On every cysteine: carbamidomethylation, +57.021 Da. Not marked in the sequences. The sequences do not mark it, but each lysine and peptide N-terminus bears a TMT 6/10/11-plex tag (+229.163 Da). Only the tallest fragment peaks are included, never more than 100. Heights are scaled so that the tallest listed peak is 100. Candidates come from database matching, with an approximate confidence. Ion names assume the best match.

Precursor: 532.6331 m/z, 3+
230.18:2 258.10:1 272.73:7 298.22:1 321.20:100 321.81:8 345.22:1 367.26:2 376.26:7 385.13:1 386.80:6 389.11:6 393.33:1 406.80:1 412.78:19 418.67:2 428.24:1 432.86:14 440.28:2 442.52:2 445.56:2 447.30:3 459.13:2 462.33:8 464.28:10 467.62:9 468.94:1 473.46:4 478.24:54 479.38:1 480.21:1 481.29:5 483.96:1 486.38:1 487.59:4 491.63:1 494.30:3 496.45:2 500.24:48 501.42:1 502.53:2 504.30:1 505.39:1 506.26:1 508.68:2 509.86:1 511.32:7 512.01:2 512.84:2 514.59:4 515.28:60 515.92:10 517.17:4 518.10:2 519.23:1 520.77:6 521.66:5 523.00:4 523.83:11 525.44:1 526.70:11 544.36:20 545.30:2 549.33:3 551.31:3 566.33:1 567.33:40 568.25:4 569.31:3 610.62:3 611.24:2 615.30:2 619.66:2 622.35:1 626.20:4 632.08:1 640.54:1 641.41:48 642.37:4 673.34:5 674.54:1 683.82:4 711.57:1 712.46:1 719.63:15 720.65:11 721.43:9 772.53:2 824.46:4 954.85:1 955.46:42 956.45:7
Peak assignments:
- y3++, 272.73
- y4++, 321.20
- b1, 367.26
- y1, 376.26
- y5++, 386.80
- b5++, 412.78
- a2, 440.28
- y2, 447.30
- b6++, 478.24
- y7++, 515.28
- y3, 544.36
- y3 isotope, 545.30
- b3-H2O, 549.33
- b3, 567.33
- b3 isotope, 568.25
- y9++, 615.30
- y4, 641.41
- y4 isotope, 642.37
- y5, 772.53
- b5, 824.46
- b6, 955.46
- b6 isotope, 956.45
Possible identities:
1. HTVPCMPPAK	99%
Mods: only the fixed ones; Elemental formula: C65[13C]8H120N16[15N]2O17S2; Mass error: +2.8 ppm; Matched intensity: 60%; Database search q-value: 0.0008; Protein match: Targeting protein for Xklp2 (TPX2, Q9ULW0); Location: 194-203; Organism: Homo sapiens; Neutral mass: 1594.877 Da; Residues the ladder does not order: T2-V3, P4-C5

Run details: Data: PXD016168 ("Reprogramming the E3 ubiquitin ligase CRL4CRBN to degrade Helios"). Origin (species): Homo sapiens. For digestion, trypsin was used. The fragmentation method was CID, and the measurements were made on Orbitrap Fusion Lumos. Fragment tolerance: 0.5 m/z.